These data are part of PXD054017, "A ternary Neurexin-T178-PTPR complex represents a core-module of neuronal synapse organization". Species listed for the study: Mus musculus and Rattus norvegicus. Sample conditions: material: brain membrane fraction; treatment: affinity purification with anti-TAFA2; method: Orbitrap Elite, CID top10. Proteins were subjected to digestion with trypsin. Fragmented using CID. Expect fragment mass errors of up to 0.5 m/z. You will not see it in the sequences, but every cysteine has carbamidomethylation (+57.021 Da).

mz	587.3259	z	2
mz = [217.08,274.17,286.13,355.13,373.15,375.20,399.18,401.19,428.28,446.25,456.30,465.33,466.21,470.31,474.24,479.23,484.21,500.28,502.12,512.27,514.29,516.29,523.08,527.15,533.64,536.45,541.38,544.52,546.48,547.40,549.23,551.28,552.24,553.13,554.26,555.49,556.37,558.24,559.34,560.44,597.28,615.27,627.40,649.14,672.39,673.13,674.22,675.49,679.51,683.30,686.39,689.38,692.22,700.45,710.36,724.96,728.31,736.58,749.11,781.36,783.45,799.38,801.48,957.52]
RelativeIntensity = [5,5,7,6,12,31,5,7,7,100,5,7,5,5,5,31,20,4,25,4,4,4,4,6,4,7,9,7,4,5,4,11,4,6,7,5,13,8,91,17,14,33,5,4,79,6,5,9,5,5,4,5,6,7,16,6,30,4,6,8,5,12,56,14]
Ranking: {"TDK(+27.99)ELIATVR": "probable"}
Modifications: formylation on K3 | Calculated mass: 1172.6401 Da | Mass error: -2.4 ppm | Cleavages seen: 7 of 9 | Observed mass: 1172.637 Da | Stretches of unproven order: T1-D2, V9-R10
Ion assignments: 446.25 (y4), 559.34 (y5), 672.39 (y6), 801.48 (y7), 615.27 (b5), 479.23 (y8^2+), 375.20 (y3), 728.31 (b6), 502.12 (b4), 484.21 (b4-H2O), 560.44 (y5 13C), 710.36 (b6-H2O), 597.28 (b5-H2O), 957.52 (y8), 373.15 (b3), 799.38 (b7), 541.38 (y5-H2O), 781.36 (b7-H2O), 428.28 (y4-H2O), 401.19 (y7^2+), 355.13 (b3-H2O), 274.17 (y2), 783.45 (y7-H2O), 217.08 (b2), 474.24 (a4)